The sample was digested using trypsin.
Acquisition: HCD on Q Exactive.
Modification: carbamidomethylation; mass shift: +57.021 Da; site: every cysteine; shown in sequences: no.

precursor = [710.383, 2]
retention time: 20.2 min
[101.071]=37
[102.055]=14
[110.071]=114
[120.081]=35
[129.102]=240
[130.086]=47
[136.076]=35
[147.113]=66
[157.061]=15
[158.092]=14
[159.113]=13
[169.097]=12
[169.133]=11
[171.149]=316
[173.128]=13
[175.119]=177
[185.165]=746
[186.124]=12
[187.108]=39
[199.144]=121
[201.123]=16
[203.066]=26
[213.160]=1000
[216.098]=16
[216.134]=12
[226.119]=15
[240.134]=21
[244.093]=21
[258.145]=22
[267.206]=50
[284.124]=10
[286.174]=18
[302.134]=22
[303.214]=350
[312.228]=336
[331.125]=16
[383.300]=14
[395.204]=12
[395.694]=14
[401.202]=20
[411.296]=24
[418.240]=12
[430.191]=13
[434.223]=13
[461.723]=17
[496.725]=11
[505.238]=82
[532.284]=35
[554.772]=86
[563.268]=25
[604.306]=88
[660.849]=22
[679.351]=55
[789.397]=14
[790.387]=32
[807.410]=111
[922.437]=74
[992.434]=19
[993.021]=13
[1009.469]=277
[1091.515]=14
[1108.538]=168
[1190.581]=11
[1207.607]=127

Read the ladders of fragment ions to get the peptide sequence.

Precursor m/z 710.383 at 2+ works out to 1418.751 Da neutral mass.

y series, C-terminal residue first, counted from water plus a proton (19.018):
y1 175.119: +156.101 = R
y2 303.214: +128.095 = K
y3 418.240: +115.026 = D
y4 532.284: +114.044 = N
y5 679.351: +147.067 = F
y6 807.410: +128.059 = Q
y7 922.437: +115.027 = D
y8 1009.469: +87.032 = S
y9 1108.538: +99.069 = V
y10 1207.607: +99.069 = V
The gap from the last y ion to the whole peptide (MH+) is 212.15, which corresponds to a gap consistent with L/I + V

b ladder, read from the N-terminal end, beginning with a proton (1.007):
b2 213.160: +212.153 = a gap consistent with L/I + V
b3 312.228: +99.068 = V
b4 411.296: +99.068 = V

These steps get as far as <gap 212.153>VVSDQFNDKR, leaving the gaps open.

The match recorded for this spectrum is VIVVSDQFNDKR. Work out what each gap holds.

The gap of 212.153 is VI, calculated 212.152.
Peptide mass: 1418.752 Da (calculated).

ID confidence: confident, 99%
Peak assignments:
101.071,Q immonium
120.081,F immonium
158.092,y1-NH3
159.113,internal VS-CO
169.097,internal VS-H2O
171.149,internal VV-CO
175.119,y1
185.165,a2
187.108,internal VS
199.144,internal VV
203.066,internal SD
213.160,b2
216.098,internal DQ-CO
244.093,internal DQ
284.124,internal VSD-H2O
286.174,internal VVS
302.134,internal VSD
303.214,y2
312.228,b3
331.125,internal SDQ
383.300,a4
395.204,y6-H2O^2
395.694,y6-NH3^2
401.202,internal VVSD
411.296,b4
418.240,y3
430.191,internal VSDQ
461.723,y7^2
496.725,y8-NH3^2
505.238,y8^2
532.284,y4
554.772,y9^2
604.306,y10^2
660.849,y11^2
679.351,y5
789.397,y6-H2O
790.387,y6-NH3
807.410,y6
922.437,y7
992.434,y8-NH3
1009.469,y8
1091.515,y9-NH3
1108.538,y9
1190.581,y10-NH3
1207.607,y10